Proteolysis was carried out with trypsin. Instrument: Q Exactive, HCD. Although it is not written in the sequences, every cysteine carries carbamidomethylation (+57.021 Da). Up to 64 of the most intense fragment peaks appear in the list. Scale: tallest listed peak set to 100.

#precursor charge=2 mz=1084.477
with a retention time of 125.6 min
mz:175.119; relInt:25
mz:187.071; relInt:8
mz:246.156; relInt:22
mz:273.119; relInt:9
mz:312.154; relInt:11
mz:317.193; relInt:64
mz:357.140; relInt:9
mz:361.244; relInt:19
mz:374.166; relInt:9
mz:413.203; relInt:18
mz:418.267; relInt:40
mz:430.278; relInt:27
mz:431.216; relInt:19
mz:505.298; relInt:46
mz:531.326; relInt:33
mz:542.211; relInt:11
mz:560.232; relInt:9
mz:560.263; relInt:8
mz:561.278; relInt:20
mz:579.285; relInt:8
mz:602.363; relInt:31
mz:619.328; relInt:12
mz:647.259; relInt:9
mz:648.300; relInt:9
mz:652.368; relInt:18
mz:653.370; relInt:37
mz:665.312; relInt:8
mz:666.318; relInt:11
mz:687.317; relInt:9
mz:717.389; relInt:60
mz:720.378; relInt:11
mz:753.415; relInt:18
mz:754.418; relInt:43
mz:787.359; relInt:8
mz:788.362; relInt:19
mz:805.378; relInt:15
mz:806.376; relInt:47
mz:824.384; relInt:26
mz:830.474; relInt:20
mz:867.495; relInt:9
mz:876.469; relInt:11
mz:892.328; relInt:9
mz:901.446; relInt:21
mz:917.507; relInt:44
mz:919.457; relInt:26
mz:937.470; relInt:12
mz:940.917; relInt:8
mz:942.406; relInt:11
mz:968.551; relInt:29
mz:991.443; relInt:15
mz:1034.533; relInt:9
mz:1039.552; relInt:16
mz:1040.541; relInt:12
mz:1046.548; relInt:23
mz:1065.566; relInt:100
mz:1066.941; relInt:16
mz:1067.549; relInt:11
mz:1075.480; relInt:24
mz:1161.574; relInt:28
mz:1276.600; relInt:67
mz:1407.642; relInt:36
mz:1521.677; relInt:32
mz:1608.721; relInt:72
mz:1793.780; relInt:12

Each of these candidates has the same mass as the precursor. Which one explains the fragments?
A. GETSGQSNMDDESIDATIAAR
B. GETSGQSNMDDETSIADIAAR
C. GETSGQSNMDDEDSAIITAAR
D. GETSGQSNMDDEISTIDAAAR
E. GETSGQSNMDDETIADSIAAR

Answer: A
Matched ions (b and y): 20 for A, 17 for B, 17 for C, 17 for D and 17 for E.

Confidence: near certain
Peak labels:
ion	m/z
y(1)	175.119
b(2)	187.071
y(2)	246.156
int SGQ	273.119
y(3)	317.193
b(4)-H2O	357.140
int TSGQ	374.166
y(4)	430.278
y(5)	531.326
b(6)	560.232
y(6)	602.363
b(7)	647.259
y(7)	717.389
y(8)	830.474
y(9)	917.507
y(18)(2+)	940.917
y(19)(2+)	991.443
y(10)	1046.548
y(11)	1161.574
y(12)	1276.600
y(13)	1407.642
y(14)	1521.677
y(15)	1608.721